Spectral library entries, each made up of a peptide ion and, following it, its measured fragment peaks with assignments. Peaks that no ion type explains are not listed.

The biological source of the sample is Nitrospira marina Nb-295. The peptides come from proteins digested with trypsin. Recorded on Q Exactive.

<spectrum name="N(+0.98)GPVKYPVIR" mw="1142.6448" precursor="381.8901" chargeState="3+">
<mz_array>158.09 169.13 173.06 175.12 197.13 228.17 242.67 252.10 270.11 271.18 288.20 324.54 325.22 341.18 351.17 369.18 387.27 467.30 484.32 488.28 642.32 647.39 660.33 775.48</mz_array>
<intensity_array>6 39 10 46 21 9 20 11 10 13 81 8 6 10 6 8 56 7 100 6 10 35 16 19</intensity_array>
<ann>"y1-NH3" "internal PV-CO" "b2" "y1" "internal PV" "internal VK" "y4++" "b3-H2O" "b3" "y2-NH3" "y2" "y8+++" "internal PVK" "a4" "b4-H2O" "b4" "y3" "y4-NH3" "y4" "internal PVKY" "b6-H2O" "y5" "b6" "y6"</ann>
</spectrum>
Chance of being right: 0.98

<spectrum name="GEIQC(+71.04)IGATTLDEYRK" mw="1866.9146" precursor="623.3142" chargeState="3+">
<mz_array>159.08 171.11 187.07 187.14 197.13 215.14 230.11 242.15 260.14 272.16 275.12 288.14 300.16 303.11 303.21 345.16 416.20 462.74 466.28 513.27 577.30 595.32 633.83 693.32 710.35 720.86 721.36 775.89 776.38 823.43 924.48 1025.52 1096.56 1135.57 1153.58 1266.67 1440.71</mz_array>
<intensity_array>40 6 58 8 10 13 8 38 61 10 10 15 20 16 10 15 17 7 25 8 27 35 15 6 59 18 22 13 30 35 37 53 17 9 100 19 9</intensity_array>
<ann>"a2" "internal IG" "b2" "internal TL-CO" "internal TL-H2O" "internal TL" "internal GAT" "internal IQ" "internal C(+71.04)I-CO" "a3" "internal QC(+71.04)-CO" "internal C(+71.04)I" "b3" "internal QC(+71.04)" "y2" "internal C(+71.04)IG" "internal IQC(+71.04)" "y7++" "y3" "y8++" "y10++" "y4" "y11++" "y5-NH3" "y5" "y12++" "y12++ 13C" "y13-H2O++" "y13-NH3++" "y6" "y7" "y8" "y9" "y10-H2O" "y10" "y11" "y12"</ann>
</spectrum>
Chance of being right: 0.90